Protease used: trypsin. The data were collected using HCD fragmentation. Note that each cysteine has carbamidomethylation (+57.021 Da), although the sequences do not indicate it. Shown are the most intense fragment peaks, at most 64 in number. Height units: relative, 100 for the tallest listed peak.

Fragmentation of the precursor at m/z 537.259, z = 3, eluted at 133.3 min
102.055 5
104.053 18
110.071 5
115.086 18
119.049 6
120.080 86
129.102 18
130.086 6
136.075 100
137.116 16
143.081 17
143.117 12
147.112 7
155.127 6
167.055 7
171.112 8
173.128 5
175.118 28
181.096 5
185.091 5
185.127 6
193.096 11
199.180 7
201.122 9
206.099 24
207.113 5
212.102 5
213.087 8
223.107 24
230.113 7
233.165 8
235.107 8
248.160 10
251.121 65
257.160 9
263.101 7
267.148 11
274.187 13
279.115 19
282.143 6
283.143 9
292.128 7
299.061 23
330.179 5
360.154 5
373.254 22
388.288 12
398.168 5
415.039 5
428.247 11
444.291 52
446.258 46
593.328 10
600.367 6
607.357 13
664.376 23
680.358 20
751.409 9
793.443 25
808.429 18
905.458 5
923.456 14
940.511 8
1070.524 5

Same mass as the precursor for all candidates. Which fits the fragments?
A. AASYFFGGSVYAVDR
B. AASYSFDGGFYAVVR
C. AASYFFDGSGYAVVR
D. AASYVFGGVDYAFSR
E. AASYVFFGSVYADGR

C = AASYFFDGSGYAVVR.

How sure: 99%
Matched peaks: y1 +R (175.12), y2 +V (274.19), y3 +V (373.25), y4 +A (444.29), y5 +Y (607.36), y6 +G (664.38), y7 +S (751.41), y8 +G (808.43), y9 +D (923.46), y10 +F (1070.52), b2 +AA (143.08), b3 +S (230.11), y2-NH3 (257.16), b3-H2O (212.10), a2 (115.09), internal AV-CO (143.12), internal AV (171.11), internal YA-CO (207.11), internal YA (235.11), internal FD (263.10), internal GYA (292.13), internal SYF (398.17), imm(F) (120.08), imm(Y) (136.08)